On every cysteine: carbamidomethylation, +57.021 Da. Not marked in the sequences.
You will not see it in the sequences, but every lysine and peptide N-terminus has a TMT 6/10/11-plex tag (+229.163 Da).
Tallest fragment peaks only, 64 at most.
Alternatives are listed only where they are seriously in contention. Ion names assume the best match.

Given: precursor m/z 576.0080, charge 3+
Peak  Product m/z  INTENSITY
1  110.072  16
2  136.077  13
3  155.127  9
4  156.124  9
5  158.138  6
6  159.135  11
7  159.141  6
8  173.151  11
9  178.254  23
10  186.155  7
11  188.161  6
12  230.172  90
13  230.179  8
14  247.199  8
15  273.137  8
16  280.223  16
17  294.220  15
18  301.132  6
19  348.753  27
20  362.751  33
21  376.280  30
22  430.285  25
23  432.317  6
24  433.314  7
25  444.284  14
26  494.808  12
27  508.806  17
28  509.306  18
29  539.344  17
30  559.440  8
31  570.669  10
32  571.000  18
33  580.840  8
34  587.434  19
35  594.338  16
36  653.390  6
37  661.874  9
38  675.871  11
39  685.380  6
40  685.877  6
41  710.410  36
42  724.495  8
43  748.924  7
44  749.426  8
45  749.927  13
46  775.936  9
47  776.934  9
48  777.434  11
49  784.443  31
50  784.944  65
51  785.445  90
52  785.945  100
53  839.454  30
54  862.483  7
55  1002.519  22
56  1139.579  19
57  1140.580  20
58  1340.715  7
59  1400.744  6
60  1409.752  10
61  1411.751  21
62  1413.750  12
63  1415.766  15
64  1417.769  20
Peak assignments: {"110.072": "Imm-H", "136.077": "Imm-Y", "230.172": "tag ion", "294.220": "b1(2+)", "362.751": "b2(2+)", "376.280": "y1", "444.284": "b3(2+)", "508.806": "b4(2+)", "509.306": "b4(2+) isotope", "539.344": "y2", "559.440": "a1", "587.434": "b1", "594.338": "b6(2+)", "653.390": "y3", "675.871": "b7(2+)", "710.410": "y4", "724.495": "b2", "839.454": "y5", "1002.519": "y6", "1139.579": "y7", "1140.580": "y7 isotope"}
Shortlist: {"KHYEGNYK": "99%"}
PTMs: only the fixed ones | Elemental formula: C71[13C]12H127N16[15N]3O20 | Monoisotopic mass: 1724.9818 Da | Matched intensity: 39% | Bond coverage: 7 of 7 | Protein: DNA-directed DNA polymerase (Dhaf_0061, B8FY25) | Species: Desulfitobacterium hafniense

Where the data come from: The sample under study is from Desulfitobacterium hafniense DCB-2. Conditions of this sample: strain: DCB-2; material: cells; extract: OFF-Gel peptide fraction; fraction: 11. For digestion, trypsin was used. The instrument in this experiment was Orbitrap Fusion Lumos; ions were fragmented by HCD.